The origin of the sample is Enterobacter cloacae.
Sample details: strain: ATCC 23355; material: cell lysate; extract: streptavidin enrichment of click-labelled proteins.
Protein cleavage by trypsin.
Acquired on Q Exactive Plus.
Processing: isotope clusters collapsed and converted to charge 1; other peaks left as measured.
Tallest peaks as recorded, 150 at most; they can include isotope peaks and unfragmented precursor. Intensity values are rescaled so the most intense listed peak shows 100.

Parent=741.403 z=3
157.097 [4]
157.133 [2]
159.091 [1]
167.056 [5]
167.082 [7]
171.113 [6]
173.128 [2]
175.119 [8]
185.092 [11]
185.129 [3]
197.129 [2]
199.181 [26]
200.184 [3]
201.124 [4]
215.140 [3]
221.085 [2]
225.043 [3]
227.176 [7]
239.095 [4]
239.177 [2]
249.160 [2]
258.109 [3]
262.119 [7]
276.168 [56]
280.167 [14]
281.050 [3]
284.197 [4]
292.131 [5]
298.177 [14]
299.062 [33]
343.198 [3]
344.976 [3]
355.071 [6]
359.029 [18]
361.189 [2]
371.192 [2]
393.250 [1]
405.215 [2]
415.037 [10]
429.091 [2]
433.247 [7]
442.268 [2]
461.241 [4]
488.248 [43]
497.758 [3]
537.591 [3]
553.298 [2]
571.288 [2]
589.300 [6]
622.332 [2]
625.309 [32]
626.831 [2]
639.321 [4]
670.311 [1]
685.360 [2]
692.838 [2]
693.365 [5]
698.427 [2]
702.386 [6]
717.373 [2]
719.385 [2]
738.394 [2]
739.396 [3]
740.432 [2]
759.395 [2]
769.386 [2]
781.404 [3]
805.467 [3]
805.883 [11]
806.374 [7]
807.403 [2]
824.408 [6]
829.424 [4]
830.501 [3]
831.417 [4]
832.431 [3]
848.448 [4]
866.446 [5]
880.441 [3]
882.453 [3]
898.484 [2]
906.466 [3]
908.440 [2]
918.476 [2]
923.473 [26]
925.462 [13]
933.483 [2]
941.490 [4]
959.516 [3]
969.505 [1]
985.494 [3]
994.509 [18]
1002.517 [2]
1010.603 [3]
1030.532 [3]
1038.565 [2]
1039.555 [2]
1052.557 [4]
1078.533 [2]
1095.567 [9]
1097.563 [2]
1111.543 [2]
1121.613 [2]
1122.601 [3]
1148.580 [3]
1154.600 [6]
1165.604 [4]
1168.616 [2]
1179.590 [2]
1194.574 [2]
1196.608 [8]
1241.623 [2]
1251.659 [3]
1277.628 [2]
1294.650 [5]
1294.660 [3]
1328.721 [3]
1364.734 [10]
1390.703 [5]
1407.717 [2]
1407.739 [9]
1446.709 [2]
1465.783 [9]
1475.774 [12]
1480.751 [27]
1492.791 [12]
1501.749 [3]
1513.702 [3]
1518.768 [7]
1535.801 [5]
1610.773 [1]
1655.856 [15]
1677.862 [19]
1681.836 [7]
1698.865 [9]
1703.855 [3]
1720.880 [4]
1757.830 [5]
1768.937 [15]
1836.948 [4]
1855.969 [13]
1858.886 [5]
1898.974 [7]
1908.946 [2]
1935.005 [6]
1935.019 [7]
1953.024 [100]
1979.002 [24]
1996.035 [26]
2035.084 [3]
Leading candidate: LLPSLYQLEK[+43.0058]AGQIHPDTR (about even, 45%); alternatively LLPSLYQLEK[+43.0058]AGQLHPDTR (about even, 45%)
Precursor neutral mass: 2221.187 Da
Assigned peaks (top candidate): 175.119 y1; 199.181 a2; 200.184 a2 13C; 227.176 b2; 276.168 y2; 280.167 internal LPS-H2O; 298.177 internal LPS; 361.189 y6-NH3^2; 371.192 internal QLE; 393.250 b4-H2O; 405.215 internal LYQ; 461.241 internal PSLY; 488.248 y4; 497.758 y9^2; 589.300 internal PSLYQ; 625.309 y5; 639.321 y11-NH3^2; 702.386 internal PSLYQL; 738.394 y6; 759.395 y13-H2O^2; 848.448 y7-H2O; 866.446 y7; 906.466 y15^2; 923.473 y8; 941.490 y16-NH3^2; 994.509 y9; 1148.580 y10-NH3; 1165.604 y10; 1277.628 y11-NH3; 1294.650 y11; 1390.703 y12-NH3; 1407.739 y12; 1518.768 y13-NH3; 1535.801 y13; 1681.836 y14-NH3; 1698.865 y14; 1898.974 y16; 1979.002 y17-NH3; 1996.035 y17